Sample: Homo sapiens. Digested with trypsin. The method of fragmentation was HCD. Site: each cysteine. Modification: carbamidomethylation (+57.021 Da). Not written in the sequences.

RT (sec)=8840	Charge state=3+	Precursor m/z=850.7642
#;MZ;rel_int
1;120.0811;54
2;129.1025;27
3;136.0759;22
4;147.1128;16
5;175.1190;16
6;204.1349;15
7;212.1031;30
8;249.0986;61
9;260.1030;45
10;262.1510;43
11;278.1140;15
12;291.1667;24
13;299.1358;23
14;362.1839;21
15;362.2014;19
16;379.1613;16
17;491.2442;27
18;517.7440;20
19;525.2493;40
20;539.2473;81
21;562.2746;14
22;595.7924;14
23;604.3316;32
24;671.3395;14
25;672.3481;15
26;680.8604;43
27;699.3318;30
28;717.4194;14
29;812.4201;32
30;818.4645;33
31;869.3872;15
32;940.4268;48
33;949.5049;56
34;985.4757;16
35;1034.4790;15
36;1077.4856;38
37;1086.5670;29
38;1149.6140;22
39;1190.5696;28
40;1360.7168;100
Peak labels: y1 +K 147.11; y2 +G 204.13; y3 +S 291.17; y4 +A 362.20; y5 +E 491.24; y6 +L 604.33; y7 +I 717.42; y8 +T 818.46; y9 +M 949.50; y11 +SI 1149.61; y13 +PN 1360.72; y13^2+ 680.86; y20^2+ 1086.57; b2 +[Carbamyl]-SF 278.11; b3 +T 379.16; b7 869.39; b8 +A 940.43; b9 +H 1077.49; b9^2+ 539.25; b10 +I 1190.57; b10^2+ 595.79; y1-H2O 129.10; y13-NH3^2+ 672.35; b2-H2O 260.10; internal PN 212.10; internal PNS 299.14; internal PHQQA 562.27; internal PHQQAH 699.33; immonium F 120.08
Candidate peptides:
  [Carbamyl]-SFTPHQQAHIPNSIMTILEASGK	99%
Mods: carbamylation on the N-terminus; Monoisotopic mass: 2549.2697 Da; Error: +0.4 ppm; Explained intensity: 75%; Residues the ladder does not order: S1-F2, P4-Q7, P11-N12, S13-I14